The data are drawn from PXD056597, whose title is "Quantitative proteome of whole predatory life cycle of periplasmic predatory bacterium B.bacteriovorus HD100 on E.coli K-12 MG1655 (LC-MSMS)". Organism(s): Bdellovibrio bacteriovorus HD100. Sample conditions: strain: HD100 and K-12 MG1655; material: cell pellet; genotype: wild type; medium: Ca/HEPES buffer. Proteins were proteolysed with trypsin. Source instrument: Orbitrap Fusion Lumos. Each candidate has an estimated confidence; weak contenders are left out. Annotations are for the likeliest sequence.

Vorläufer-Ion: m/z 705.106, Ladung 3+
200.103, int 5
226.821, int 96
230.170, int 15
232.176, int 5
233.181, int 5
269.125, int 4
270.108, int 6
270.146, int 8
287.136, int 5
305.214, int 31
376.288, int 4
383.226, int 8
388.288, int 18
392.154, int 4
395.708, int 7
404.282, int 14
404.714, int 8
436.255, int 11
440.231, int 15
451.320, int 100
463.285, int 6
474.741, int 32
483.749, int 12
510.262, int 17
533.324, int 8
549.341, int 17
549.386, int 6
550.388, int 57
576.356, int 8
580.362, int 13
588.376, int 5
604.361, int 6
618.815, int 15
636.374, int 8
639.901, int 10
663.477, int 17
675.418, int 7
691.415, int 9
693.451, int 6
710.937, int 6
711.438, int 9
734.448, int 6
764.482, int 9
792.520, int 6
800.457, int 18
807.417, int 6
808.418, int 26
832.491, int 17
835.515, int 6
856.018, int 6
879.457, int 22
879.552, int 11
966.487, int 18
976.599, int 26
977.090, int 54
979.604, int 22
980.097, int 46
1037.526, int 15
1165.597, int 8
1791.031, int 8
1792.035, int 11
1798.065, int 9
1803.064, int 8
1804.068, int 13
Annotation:
mz,ion
451.320,y1
580.362,y2
693.451,y3
764.482,y4
835.515,y5
734.448,y8^2
404.282,b1
533.324,b2
639.901,b6^2
675.418,b7^2
710.937,b8^2
376.288,a1
305.214,intact tag
711.438,b8^2 M+1
ID: [+304.2071]-VELK[+304.2071]AEAALEK[+304.2071], probability 0.99
Formula: C77[13C]21H168N16[15N]6O27 | Monoisotopic mass: 2112.2976 Da | Intensity explained: 23% | Bonds covered: 8 of 10 | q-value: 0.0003 | From protein: RNA methyltransferase, TrmH family, group (Bd2995, Q6MIZ9) | Protein positions: 102-112 | Neutral mass: 2112.296 Da
Probably mixed in: [+304.2071]-MLSGDASAQASELVK[+304.2071] [z=3] - b2 549.341, y2 550.388, b3 636.374, b5 808.418, b6 879.457, y5 879.552, b7 966.487, b8 1037.526